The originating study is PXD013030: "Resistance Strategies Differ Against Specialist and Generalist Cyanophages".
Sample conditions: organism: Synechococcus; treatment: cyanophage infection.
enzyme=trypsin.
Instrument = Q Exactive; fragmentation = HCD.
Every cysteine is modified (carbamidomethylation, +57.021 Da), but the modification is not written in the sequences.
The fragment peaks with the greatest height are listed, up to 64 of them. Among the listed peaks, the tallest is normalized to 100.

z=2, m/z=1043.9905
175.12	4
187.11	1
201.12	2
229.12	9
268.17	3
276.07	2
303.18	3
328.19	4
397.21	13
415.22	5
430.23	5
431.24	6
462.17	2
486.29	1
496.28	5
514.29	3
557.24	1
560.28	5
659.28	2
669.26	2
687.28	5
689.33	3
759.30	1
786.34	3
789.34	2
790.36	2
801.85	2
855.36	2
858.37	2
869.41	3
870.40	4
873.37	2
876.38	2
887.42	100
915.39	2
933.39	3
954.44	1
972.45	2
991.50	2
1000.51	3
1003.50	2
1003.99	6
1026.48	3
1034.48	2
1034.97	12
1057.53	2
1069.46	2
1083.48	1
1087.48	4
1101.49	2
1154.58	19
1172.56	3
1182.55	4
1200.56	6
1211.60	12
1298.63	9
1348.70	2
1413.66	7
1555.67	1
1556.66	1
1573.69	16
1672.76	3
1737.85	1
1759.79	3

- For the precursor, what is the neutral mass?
  Result 2085.966 Da; calc: (m/z − 1.00728) × 2.

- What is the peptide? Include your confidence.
  VEVSVCDSGPGIPTEEQQR
Assignment confidence: 99%

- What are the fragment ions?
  {"887.42": "y7", "1154.58": "y10", "1573.69": "y14", "397.21": "b4-H2O", "1211.60": "y11", "1298.63": "y12", "229.12": "b2", "1413.66": "y13", "1200.56": "b12", "431.24": "y3", "496.28": "b5-H2O", "415.22": "b4", "560.28": "y4", "1182.55": "b12-H2O", "175.12": "y1", "1087.48": "b11", "328.19": "b3", "1172.56": "a12", "689.33": "y5", "933.39": "b9", "1000.51": "y8", "303.18": "y2", "1672.76": "y15", "268.17": "internal-PGI", "1759.79": "y16", "514.29": "b5", "869.41": "y7-H2O", "915.39": "b9-H2O", "462.17": "internal-SVCD", "789.34": "b7", "790.36": "y6", "1057.53": "y9", "876.38": "b8", "201.12": "a2", "1069.46": "b11-H2O", "276.07": "internal-CD", "858.37": "b8-H2O", "187.11": "internal-VS", "486.29": "a5", "1556.66": "y14-NH3", "1555.67": "y14-H2O"}

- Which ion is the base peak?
  m/z 887.42 = y7; the last 7 residues (PTEEQQR), charge 1+.

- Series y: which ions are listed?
  y1, y2, y3, y4, y5, y6, y7, y8, y9, y10, y11, y12, y13, y14, y15 and y16.